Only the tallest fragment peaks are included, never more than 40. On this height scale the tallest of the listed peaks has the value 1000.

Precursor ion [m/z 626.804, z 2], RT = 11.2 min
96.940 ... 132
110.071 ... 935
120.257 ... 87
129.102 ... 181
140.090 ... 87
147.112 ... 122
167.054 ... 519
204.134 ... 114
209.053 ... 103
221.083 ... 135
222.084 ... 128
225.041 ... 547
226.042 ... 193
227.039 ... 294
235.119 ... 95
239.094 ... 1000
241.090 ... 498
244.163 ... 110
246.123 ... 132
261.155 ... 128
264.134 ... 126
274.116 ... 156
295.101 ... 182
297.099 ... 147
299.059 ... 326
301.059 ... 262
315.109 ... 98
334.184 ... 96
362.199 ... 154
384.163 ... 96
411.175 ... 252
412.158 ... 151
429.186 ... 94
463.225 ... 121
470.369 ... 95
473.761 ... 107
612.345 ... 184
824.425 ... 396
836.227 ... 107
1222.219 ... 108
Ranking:
1. QYHPDLHTGGK [99%]
Formula: C55H81N17O17
Share of listed intensity explained: 35%
Bond coverage: 6 of 10
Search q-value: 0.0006
Residues whose order the peaks leave open: Q1-H3, P4-D5, L6-H7
Marked peaks:
110.071  imm(H)
129.102  y1-H2O
147.112  y1
204.134  y2
261.155  y3
264.134  a2
274.116  b2-H2O
362.199  y4
411.175  b3-H2O
412.158  b3-NH3
429.186  b3
463.225  internal HPDL
612.345  y6
824.425  y8

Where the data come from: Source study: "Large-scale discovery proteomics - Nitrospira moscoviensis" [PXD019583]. The sample comes from Nitrospira moscoviensis. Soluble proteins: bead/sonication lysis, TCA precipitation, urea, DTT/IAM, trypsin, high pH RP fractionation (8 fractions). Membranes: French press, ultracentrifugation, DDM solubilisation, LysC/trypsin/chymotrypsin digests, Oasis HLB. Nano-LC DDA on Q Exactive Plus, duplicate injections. Experimental condition: run type: fraction series; strain: M-1; genome: NZ_CP011801.1; material: cells; medium: NOB mineral salts medium with nitrite; setting: membrane bioreactor, steady state; extract: soluble protein fraction, high pH reversed-phase fractionated; fraction: high pH fraction 3. The peptides come from proteins digested with trypsin.